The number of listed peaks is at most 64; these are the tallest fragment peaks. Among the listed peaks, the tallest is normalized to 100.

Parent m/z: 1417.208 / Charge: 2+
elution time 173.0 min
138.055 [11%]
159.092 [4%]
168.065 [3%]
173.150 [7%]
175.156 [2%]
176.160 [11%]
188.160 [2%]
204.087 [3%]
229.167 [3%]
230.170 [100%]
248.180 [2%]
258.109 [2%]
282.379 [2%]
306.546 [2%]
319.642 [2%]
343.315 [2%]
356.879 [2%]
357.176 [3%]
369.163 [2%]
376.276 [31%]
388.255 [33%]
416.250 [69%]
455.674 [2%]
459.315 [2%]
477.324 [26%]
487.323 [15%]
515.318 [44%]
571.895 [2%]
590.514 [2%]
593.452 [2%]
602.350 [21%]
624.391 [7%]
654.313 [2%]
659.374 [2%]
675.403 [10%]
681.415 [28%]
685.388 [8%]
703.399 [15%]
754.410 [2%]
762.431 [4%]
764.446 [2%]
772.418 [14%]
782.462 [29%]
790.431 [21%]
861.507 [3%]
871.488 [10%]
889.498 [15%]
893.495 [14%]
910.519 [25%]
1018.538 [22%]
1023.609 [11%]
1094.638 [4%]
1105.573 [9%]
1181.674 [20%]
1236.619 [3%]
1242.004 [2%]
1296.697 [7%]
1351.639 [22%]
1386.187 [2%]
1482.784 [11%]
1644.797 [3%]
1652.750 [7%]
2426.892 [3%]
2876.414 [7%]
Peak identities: 159.092 = imm W, 230.170 = whole tag, 376.276 = y1, 388.255 = a1, 416.250 = b1, 459.315 = y2-H2O, 477.324 = y2, 487.323 = a2, 515.318 = b2, 602.350 = b3, 624.391 = y3, 675.403 = a4, 681.415 = y4, 685.388 = b4-H2O, 703.399 = b4, 762.431 = a5, 764.446 = y5-H2O, 772.418 = b5-H2O, 782.462 = y5, 790.431 = b5, 861.507 = a6, 871.488 = b6-H2O, 889.498 = b6, 893.495 = y6-NH3, 910.519 = y6, 1018.538 = b7, 1023.609 = y7, 1094.638 = y8, 1105.573 = b8, 1181.674 = y9, 1236.619 = b9, 1296.697 = y10, 1351.639 = b10, 1482.784 = y11, 1652.750 = b12
Peptide: [+229.1629]-WVSTSVESMDWDSAIQTGFTK[+229.1629] (secure)
Theoretical neutral mass: 2832.4046 Da | Explained intensity: 88% | Organism: Homo sapiens | Neutral mass: 2832.401 Da

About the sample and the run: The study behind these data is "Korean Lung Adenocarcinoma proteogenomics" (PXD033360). The sample material stems from Homo sapiens. The sample: material: lung tissue; clinical group: never-smoker lung adenocarcinoma without EGFR or ALK alteration; extract: tryptic peptides, high-pH reversed-phase fraction, global proteome; fraction: 4. The proteins had been digested by trypsin. Instrument and fragmentation method: Q Exactive, HCD.